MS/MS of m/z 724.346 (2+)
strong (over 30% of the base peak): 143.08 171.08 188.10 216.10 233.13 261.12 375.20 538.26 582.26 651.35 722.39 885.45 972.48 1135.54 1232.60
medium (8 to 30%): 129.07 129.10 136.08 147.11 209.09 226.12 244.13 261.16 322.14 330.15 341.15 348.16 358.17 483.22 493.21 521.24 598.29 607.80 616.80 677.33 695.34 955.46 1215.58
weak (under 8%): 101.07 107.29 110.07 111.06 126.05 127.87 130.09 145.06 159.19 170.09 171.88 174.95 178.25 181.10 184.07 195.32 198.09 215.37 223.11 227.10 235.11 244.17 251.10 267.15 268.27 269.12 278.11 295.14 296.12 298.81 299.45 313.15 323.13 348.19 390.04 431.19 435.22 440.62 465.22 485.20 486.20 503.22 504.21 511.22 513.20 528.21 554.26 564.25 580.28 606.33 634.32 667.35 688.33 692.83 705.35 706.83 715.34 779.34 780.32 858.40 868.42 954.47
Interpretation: NTPYSYAIYNNK [99%]
Modifications: none
Elemental formula: C66H94N16O21
Neutral mass: 1446.677 Da
Matched peaks: 972.48: y_8, 233.13: PY-CO internal, 538.26: y_4, 1232.60: y_10, 188.10: a_2, 722.39: y_6, 1135.54: y_9, 261.12: PY internal, 216.10: b_2, 885.45: y_7, 375.20: y_3, 651.35: y_5, 582.26: PYSYA internal, 129.10: y_1-H2O, 348.16: PYS internal, 136.08: Imm-Y, 261.16: y_2, 616.80: y_10^2, 695.34: PYSYAI internal, 147.11: y_1, 521.24: y_4-NH3, 330.15: PYS-H2O internal, 955.46: y_8-NH3, 607.80: y_10-H2O^2, 358.17: y_3-NH3, 244.13: y_2-NH3, 1215.58: y_10-NH3, 322.14: SYA internal, 278.11: YN internal, 251.10: YS internal, 130.09: y_1-NH3, 295.14: b_3-H2O, 296.12: b_3-NH3, 511.22: PYSY internal, 435.22: SYAI internal, 198.09: b_2-H2O, 705.35: y_6-NH3, 954.47: y_8-H2O, 634.32: y_5-NH3, 485.20: YSYA internal, 779.34: b_7-H2O, 223.11: YS-CO internal, 868.42: y_7-NH3, 780.32: b_7-NH3, 348.19: YAI internal, 313.15: b_3, 715.34: precursor-H2O^2, 235.11: YA internal

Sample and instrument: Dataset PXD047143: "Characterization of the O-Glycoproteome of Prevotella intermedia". Biological source: Prevotella intermedia ATCC 25611 = DSM 20706. Sample details: strain: ATCC 25611. Digestion enzyme: trypsin. Acquisition instrument: Orbitrap Fusion Lumos.